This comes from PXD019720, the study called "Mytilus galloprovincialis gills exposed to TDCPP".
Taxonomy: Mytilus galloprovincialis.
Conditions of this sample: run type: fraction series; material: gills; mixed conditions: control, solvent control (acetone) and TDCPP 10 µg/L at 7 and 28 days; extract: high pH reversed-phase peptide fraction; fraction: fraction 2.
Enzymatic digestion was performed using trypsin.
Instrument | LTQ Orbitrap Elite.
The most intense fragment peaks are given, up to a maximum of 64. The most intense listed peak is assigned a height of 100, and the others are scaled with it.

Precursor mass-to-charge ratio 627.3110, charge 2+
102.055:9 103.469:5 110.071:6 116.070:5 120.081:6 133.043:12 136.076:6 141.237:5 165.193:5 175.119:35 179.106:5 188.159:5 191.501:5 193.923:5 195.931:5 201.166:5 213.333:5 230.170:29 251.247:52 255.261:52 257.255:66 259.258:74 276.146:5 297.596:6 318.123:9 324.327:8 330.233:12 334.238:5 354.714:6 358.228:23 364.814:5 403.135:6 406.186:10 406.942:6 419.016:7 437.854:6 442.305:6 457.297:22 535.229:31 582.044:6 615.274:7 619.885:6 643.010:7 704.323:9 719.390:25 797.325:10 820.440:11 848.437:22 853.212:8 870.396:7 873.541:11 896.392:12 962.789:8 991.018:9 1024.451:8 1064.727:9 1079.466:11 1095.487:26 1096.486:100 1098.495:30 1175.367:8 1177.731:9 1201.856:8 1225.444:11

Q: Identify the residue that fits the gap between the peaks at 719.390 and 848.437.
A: Measured gap 129.047 versus residue mass 129.043: a match to glutamate (E).

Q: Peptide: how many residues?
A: Peptide length = 8 residues.

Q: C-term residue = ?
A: Arginine (R)

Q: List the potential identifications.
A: [TMT6plex]-QVFDEAC[Carbamidomethyl]R (high)

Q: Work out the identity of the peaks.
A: imm(E) 102.055, imm(F) 120.081, imm(C(cam)) 133.043, y1 175.119, cleaved tag 230.170, y2-17 318.123, a1 330.233, b1 358.228, y3 406.186, b2 457.297, y4 535.229, b4 719.390, y6 797.325, a5 820.440, b5 848.437, y7 896.392

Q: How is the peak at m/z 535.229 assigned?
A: Identity of m/z 535.229: y4 - the last 4 residues (EACR), charge 1+.

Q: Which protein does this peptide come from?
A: Ras-related C3 botulinum toxin substrate 1 (MGAL_10B085325, A0A8B6FSE7), residues 170 to 177.